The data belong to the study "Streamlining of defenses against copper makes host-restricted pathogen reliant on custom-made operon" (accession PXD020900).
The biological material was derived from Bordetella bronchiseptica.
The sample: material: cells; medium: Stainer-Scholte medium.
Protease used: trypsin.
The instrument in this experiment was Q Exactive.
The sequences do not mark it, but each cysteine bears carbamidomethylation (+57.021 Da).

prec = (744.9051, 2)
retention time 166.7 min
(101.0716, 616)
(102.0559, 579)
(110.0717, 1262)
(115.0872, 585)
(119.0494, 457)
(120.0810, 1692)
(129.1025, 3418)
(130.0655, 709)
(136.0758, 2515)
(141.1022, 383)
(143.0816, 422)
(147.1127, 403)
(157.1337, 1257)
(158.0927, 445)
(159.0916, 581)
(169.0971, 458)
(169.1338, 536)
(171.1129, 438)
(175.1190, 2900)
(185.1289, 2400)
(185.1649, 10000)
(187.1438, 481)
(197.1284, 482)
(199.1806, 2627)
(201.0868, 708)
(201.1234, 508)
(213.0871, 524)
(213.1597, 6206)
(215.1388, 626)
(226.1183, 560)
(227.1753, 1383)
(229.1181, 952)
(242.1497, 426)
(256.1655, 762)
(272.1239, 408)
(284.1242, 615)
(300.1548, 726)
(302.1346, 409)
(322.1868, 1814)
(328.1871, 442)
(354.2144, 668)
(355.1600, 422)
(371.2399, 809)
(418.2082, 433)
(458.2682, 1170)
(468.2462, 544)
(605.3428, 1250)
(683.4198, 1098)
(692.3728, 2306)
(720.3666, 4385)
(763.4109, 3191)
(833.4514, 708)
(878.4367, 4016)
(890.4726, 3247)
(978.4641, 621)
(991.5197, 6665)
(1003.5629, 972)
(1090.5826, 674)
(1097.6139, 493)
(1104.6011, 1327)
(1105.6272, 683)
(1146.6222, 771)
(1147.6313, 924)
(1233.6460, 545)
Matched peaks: y1+ +R (175.1190), y6+ (720.3666), y7+ +L (833.4514), y8+ +G (890.4726), y9+ +L (1003.5629), y10+ +T (1104.6011), y11+ +E (1233.6460), b2+ +LA (185.1289), b3+ +A (256.1655), y1-NH3+ (158.0927), y3-NH3+ (418.2082), b5-H2O+ (468.2462), a2+ (157.1337), AAE internal (272.1239), AET-H2O internal (284.1242), AET internal (302.1346), imm(E) (102.0559), imm(Y) (136.0758)
Peptide call: LAAETLGLPTSPYR (99%)
Formula: C67H109N17O21 | Calculated mass: 1487.7984 Da | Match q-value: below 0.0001 | Neutral mass: 1487.796 Da